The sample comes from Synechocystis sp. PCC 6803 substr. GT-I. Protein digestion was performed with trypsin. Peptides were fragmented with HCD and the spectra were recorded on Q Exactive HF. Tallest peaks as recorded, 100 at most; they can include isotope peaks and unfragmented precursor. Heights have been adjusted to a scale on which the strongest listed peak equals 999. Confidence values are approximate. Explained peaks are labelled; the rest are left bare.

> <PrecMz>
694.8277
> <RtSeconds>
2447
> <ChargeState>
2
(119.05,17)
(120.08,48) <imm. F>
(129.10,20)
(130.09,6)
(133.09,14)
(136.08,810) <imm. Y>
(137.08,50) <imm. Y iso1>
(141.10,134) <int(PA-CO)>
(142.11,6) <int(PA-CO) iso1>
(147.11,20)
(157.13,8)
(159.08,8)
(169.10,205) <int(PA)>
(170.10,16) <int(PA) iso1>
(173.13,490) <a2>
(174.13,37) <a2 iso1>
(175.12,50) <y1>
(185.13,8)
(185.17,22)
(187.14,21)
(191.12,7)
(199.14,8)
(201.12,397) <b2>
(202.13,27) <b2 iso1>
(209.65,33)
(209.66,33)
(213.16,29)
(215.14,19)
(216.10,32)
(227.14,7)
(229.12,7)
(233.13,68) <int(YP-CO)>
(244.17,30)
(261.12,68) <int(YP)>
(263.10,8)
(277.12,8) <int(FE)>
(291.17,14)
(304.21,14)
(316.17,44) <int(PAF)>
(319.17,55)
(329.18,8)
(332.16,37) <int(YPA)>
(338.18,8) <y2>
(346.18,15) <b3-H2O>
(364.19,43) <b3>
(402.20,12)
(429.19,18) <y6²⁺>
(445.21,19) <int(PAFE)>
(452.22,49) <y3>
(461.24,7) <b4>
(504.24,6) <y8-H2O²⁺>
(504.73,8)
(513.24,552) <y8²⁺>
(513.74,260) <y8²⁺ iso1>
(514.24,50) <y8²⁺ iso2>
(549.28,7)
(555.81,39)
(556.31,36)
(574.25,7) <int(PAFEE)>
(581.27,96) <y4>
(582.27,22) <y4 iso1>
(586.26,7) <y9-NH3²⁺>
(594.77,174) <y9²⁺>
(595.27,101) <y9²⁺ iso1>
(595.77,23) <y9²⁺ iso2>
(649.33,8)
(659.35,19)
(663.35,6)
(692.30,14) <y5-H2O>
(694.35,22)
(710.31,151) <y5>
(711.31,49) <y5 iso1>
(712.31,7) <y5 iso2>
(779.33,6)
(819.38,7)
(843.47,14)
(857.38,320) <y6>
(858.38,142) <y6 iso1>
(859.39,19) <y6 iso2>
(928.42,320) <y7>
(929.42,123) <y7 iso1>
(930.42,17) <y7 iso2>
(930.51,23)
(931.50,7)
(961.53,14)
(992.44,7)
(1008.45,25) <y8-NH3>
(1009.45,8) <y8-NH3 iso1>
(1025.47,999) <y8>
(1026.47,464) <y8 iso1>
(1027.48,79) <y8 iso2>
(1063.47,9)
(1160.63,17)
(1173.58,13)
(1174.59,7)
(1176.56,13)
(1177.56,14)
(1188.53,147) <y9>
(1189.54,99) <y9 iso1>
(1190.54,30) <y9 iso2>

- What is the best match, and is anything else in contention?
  {"SIYPAFEENYR": 0.99}
Probable second peptide in the scan: IVLANVMQEDEK (2+), giving 147.11 (y1); 213.16 (b2); 779.33 (y6); 992.44 (y8); 1063.47 (y9); 1176.56 (y10)